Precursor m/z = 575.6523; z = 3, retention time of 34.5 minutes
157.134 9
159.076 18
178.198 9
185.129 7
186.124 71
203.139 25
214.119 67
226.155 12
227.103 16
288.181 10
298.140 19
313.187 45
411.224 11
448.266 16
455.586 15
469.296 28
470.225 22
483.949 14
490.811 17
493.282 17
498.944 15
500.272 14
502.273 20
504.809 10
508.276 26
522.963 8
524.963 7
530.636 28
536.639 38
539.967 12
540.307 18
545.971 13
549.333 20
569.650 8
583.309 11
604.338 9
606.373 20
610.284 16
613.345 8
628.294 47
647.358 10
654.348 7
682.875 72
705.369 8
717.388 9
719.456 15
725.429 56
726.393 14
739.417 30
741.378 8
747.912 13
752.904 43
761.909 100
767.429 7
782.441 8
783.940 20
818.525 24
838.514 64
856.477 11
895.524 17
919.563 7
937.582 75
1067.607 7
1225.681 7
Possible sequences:
#1 ASPKEDIKDKIPEAIA	very strong, 99%
Precursor mass error: -0.3 ppm | Matched intensity: 34% | From protein: CP12 domain-containing protein (LOC112278044, A0A2K1IBX6) | Residues: 50-65 | Observed mass: 1723.935 Da
Matched peaks:
m/z 159.076: b2+
m/z 185.129: y2-H2O+
m/z 203.139: y2+
m/z 298.140: int PEA
m/z 313.187: int SPK
m/z 411.224: int IPEA
m/z 470.225: int PKED
m/z 500.272: y5+
m/z 522.963: y14+++
m/z 549.333: y10++
m/z 569.650: parent-H2O+++
m/z 583.309: int PKEDI
m/z 604.338: b11-H2O++
m/z 610.284: b6-H2O+
m/z 628.294: b6+
m/z 717.388: b13-H2O++
m/z 726.393: b13++
m/z 741.378: b7+
m/z 752.904: b14-H2O++
m/z 761.909: b14++
m/z 783.940: y14++
m/z 856.477: y8+
m/z 1225.681: b11+

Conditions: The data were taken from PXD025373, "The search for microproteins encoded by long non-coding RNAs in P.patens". Sample: Physcomitrium patens. Experimental condition: material: gametophore; extract: endogenous peptides. A protease was not used on the sample before the peptides were measured. These are HCD spectra acquired on Q Exactive HF.